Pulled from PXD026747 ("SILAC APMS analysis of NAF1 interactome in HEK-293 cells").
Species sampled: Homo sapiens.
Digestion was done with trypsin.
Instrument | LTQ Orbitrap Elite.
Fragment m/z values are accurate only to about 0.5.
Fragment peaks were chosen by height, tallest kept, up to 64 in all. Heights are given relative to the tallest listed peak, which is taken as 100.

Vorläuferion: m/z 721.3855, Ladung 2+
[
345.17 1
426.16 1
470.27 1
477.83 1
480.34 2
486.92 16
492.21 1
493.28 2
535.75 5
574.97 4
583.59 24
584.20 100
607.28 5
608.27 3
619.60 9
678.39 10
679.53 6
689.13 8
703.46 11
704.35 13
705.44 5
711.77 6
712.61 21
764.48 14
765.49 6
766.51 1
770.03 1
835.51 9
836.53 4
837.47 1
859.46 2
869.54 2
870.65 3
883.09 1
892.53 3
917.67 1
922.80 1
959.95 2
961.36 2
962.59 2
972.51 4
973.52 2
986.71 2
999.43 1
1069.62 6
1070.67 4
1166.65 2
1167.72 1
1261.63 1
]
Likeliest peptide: FGAPPHAGGGIGLER[+6.0201] (firm)
Modifications: a heavy SILAC label on R15
Formula: C58[13C]6H98N20O18
Calculated monoisotopic mass: 1440.7569 Da
Intensity explained: 68%
Backbone bonds with an ion: 8 of 14
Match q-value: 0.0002
Neutral mass: 1440.756 Da
Matched peaks:
[
345.17 1 (?)
426.16 1 (?)
470.27 1 (?)
477.83 1 (?)
480.34 2 (y4)
486.92 16 (y10(2+))
492.21 1 (?)
493.28 2 (?)
535.75 5 (?)
574.97 4 (y12-H2O(2+))
583.59 24 (?)
584.20 100 (y12(2+))
607.28 5 (b6)
608.27 3 (?)
619.60 9 (y13(2+))
678.39 10 (b7)
679.53 6 (b7 M+1)
689.13 8 (?)
703.46 11 (?)
704.35 13 (?)
705.44 5 (?)
711.77 6 (?)
712.61 21 (precursor-H2O(2+))
764.48 14 (y8)
765.49 6 (y8 M+1)
766.51 1 (?)
770.03 1 (?)
835.51 9 (y9)
836.53 4 (y9 M+1)
837.47 1 (?)
859.46 2 (?)
869.54 2 (?)
870.65 3 (?)
883.09 1 (?)
892.53 3 (?)
917.67 1 (?)
922.80 1 (?)
959.95 2 (?)
961.36 2 (?)
962.59 2 (?)
972.51 4 (y10)
973.52 2 (y10 M+1)
986.71 2 (?)
999.43 1 (?)
1069.62 6 (y11)
1070.67 4 (y11 M+1)
1166.65 2 (y12)
1167.72 1 (y12 M+1)
1261.63 1 (b14)
]